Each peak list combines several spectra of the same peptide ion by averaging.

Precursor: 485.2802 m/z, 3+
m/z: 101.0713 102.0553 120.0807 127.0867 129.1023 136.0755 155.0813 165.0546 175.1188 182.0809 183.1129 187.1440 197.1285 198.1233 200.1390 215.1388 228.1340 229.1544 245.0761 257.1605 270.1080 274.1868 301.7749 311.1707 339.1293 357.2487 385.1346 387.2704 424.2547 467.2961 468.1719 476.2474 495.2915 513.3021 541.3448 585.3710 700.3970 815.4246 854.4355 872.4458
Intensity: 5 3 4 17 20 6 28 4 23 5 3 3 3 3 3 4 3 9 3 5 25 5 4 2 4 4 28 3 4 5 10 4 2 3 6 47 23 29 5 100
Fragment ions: 101.0713 (a1) | 102.0553 (imm(E)) | 200.1390 (a2) | 228.1340 (b2) | 229.1544 (y2) | 311.1707 (b3-H2O) | 357.2487 (y3) | 424.2547 (b4-H2O) | 495.2915 (b5-H2O) | 513.3021 (b5)
Top hit: QVTIAQLEDVKPL
Assignment confidence: fairly confident
Elemental formula: C65H112N16O21
Explained intensity: 8%
Cleavages seen: 4 of 12
From protein: High-affinity zinc uptake system protein ZnuA (znuA, P39172)
Protein's organism: Escherichia coli
Order taken from the database: Q1-V2, T3-A5, Q6-V10, P12-L13

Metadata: The sample derives from Escherichia coli. Fragmentation method: HCD.